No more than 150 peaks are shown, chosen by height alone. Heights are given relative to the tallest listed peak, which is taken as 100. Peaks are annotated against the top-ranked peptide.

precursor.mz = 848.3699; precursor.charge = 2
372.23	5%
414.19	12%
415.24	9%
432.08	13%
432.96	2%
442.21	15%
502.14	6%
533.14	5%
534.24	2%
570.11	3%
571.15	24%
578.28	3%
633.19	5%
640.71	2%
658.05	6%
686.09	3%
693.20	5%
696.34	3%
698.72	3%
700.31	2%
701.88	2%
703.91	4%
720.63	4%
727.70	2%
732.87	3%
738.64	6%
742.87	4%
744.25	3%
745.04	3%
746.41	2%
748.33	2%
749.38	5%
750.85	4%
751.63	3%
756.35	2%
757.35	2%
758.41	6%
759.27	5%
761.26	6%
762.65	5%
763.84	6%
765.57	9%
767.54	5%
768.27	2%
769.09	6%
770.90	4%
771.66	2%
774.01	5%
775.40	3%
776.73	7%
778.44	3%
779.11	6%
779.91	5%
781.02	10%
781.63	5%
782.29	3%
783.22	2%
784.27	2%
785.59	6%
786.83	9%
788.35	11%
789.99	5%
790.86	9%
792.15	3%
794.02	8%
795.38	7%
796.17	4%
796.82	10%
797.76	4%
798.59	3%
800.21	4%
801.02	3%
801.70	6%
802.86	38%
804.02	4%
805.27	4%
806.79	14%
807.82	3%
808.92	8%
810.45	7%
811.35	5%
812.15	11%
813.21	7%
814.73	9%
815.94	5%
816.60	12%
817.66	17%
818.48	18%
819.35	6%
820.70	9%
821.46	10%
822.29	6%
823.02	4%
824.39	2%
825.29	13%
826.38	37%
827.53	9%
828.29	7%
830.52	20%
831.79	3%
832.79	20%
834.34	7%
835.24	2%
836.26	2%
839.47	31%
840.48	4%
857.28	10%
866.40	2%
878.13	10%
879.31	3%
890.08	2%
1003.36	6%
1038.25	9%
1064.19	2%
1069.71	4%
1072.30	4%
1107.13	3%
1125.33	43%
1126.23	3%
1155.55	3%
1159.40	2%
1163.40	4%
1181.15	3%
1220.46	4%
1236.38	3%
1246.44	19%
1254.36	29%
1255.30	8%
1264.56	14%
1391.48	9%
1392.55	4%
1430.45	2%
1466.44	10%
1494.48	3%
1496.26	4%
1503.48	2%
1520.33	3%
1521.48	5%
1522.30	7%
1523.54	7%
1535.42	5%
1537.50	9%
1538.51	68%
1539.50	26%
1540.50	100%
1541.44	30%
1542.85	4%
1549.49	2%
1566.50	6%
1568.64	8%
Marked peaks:
* 414.19 = a1 or y3-18
* 432.08 = y3
* 432.96 = y3+i
* 442.21 = b1
* 533.14 = y4
* 534.24 = y4+i
* 571.15 = b2
* 693.20 = y5
* 800.21 = b4-18
* 818.48 = b4
* 819.35 = b4+i
* 821.46 = y6
* 822.29 = y6+i
* 839.47 = precursor-18(2+)
* 857.28 = b5-18
* 878.13 = y7
* 879.31 = y7+i
* 1003.36 = b6
* 1038.25 = y8
* 1125.33 = y9
* 1126.23 = y9+i
* 1163.40 = b7
* 1246.44 = b8-18
* 1254.36 = y10
* 1255.30 = y10+i
* 1264.56 = b8
* 1503.48 = b10-18
* 1521.48 = b10
Plausible peptides:
1. [TMTpro]-HESC[Carbamidomethyl]GQC[Carbamidomethyl]TPC[Carbamidomethyl]R, 0.99
Precursor mass error: +0.3 ppm
Cleavages seen: 9 of 10
Organism: Homo sapiens
Measured neutral mass: 1694.725 Da
Order taken from the database: P9-C10

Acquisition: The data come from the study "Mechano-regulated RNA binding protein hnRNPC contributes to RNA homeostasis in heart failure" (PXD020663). Sample species: Homo sapiens. The study asks how extracellular matrix remodelling in heart failure changes the RNA-binding protein hnRNPC, its localisation to the sarcomeric Z-disk, and alternative splicing. The proteomics part uses hnRNPC immunoprecipitation and TMT-labelled quantitative proteomics. Digestion protease: trypsin. Data were collected with CID fragmentation on Orbitrap Fusion Lumos. Fragment masses are of low resolution, good to about 0.5 m/z.